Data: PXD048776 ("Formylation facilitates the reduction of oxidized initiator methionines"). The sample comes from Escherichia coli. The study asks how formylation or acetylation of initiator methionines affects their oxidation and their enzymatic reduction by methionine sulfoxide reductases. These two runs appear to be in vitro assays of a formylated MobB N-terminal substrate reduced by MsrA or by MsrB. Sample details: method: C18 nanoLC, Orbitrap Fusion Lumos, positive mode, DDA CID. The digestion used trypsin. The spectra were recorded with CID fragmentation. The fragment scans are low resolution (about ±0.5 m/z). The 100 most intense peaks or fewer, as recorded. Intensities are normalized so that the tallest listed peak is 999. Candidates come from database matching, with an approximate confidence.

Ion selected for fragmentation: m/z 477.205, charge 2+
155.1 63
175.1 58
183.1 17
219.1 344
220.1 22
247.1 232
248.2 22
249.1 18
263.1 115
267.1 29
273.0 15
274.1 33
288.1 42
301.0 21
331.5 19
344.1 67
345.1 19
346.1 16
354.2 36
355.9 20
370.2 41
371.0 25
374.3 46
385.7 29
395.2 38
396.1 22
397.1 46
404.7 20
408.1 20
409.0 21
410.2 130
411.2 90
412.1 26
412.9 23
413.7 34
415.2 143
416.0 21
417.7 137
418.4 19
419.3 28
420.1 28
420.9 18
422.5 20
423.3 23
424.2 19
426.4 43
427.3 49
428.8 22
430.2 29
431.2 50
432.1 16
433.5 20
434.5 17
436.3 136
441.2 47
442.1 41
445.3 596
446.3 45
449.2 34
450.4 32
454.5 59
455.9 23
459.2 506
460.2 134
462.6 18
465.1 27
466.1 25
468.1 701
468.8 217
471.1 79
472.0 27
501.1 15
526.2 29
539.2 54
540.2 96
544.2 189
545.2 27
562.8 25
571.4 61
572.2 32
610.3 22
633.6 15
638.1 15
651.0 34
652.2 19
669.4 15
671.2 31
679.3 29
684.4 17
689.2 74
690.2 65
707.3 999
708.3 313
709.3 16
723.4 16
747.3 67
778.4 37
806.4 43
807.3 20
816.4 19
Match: M(+15.99)VYEAHST [confident, 99%]
Modified residues: oxidation on M1
Chemical formula: C40H60N10O15S
Calculated mass: 952.3960 Da
Intensity explained: 46%
Protein match: D-tagatose-1,6-bisphosphate aldolase subunit GatZ (gatZ, Q8X7H4)
Taxon: Escherichia coli
Measured neutral mass: 952.395 Da
Cleavage: one end was not made by the enzyme
Assignments:
  219.1 a2
  247.1 b2
  344.1 y3
  410.2 b3
  415.2 y4
  416.0 y4 M+1
  417.7 b7²⁺
  468.1 precursor-H2O²⁺
  526.2 y5-H2O
  539.2 b4
  544.2 y5
  545.2 y5 M+1
  610.3 b5
  707.3 y6
  708.3 y6 M+1
  747.3 b6
  806.4 y7
  807.3 y7 M+1